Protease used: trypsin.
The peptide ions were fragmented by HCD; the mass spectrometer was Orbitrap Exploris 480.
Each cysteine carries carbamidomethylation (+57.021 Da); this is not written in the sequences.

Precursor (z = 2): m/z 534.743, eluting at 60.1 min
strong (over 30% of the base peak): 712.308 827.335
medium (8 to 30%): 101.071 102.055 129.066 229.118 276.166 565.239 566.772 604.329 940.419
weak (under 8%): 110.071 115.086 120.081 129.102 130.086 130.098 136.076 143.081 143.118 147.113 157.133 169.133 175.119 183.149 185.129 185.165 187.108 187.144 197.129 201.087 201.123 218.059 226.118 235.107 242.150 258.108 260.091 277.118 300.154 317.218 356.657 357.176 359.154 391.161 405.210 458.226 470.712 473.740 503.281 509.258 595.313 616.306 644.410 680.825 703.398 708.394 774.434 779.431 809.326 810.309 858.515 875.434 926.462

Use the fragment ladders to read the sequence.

The precursor's neutral mass is 1067.471 Da, given m/z 534.743 and charge 2+.

y ions read from the C-terminal end; the starting point is water plus a proton (19.018):
y1 175.119: +156.101 = R
y2 276.166: +101.047 = T
y3 405.210: +129.044 = E
y4 565.239: +160.029 = C(+57.02)
y5 712.308: +147.069 = F
y6 827.335: +115.027 = D
y7 940.419: +113.084 = L/I
From the end of the y ladder to the whole peptide (MH+): 128.06 = maybe Q, or A + G; order not shown

From a start of one proton (1.007), the b ions read from the N-terminal end:
b 129.066: +128.059 = maybe Q, or A + G; order not shown
b 242.150: +113.084 = L/I
b 357.176: +115.026 = D

From these steps alone: {128.059}LDFCETR. I and L are not distinguished.

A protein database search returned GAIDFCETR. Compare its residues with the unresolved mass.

128.059 Da is GA, whose residues add up to 128.059.
Peptide mass: 1067.471 Da (calculated).

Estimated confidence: 99%
Annotation: 101.071 -> a2; 102.055 -> imm. E; 120.081 -> imm. F; 129.066 -> b2; 157.133 -> internal AI-CO; 175.119 -> y1; 185.129 -> internal AI; 201.123 -> internal ID-CO; 229.118 -> internal ID; 242.150 -> b3; 276.166 -> y2; 300.154 -> internal AID; 356.657 -> y5^2+; 357.176 -> b4; 405.210 -> y3; 470.712 -> y7^2+; 565.239 -> y4; 712.308 -> y5; 809.326 -> y6-H2O; 810.309 -> y6-NH3; 827.335 -> y6; 940.419 -> y7
Apparently also in the isolation window: GGKRPSYEAADVEAVTGEAVK (4+, m/z 534.27): 147.113 -> y1; 317.218 -> y3; 503.281 -> y5; 604.329 -> y6; 703.398 -> y7; 774.434 -> y8; 875.434 -> b8